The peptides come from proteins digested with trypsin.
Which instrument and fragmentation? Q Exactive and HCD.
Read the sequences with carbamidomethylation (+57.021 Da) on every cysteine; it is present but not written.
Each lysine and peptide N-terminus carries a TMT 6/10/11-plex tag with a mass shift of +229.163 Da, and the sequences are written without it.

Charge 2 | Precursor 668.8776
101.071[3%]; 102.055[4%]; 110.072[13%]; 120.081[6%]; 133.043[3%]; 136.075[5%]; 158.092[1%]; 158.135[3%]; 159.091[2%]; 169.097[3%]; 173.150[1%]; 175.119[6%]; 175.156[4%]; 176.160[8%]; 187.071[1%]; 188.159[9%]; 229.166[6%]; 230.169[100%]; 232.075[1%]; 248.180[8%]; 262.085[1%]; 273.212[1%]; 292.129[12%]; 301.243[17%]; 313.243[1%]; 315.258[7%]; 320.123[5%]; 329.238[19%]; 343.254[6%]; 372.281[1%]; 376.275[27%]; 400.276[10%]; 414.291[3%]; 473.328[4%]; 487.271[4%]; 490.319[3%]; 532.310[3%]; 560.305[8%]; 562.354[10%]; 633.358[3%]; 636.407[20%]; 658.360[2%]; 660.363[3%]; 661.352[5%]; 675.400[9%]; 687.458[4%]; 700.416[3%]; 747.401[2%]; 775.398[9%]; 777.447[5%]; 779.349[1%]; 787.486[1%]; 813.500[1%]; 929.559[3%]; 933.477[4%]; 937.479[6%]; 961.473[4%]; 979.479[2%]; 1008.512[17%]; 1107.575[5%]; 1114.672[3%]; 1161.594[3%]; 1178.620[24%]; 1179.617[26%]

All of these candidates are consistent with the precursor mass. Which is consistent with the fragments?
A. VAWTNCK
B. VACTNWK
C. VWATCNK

Choice B, VACTNWK. The b and y ion matches total 6 for A, 11 for B and 5 for C.

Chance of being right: 0.99
Annotation: 230.169 is intact tag; 376.275 is y1; 329.238 is b1; 301.243 is a1; 1008.512 is y6; 400.276 is b2; 562.354 is y2; 775.398 is b5; 560.305 is b3; 937.479 is y5; 777.447 is y4; 661.352 is b4; 933.477 is a6; 961.473 is b6; 660.363 is prec-NH3²⁺; 532.310 is a3; 633.358 is a4; 133.043 is imm. C(cam); 159.091 is imm. W; 747.401 is a5; 372.281 is a2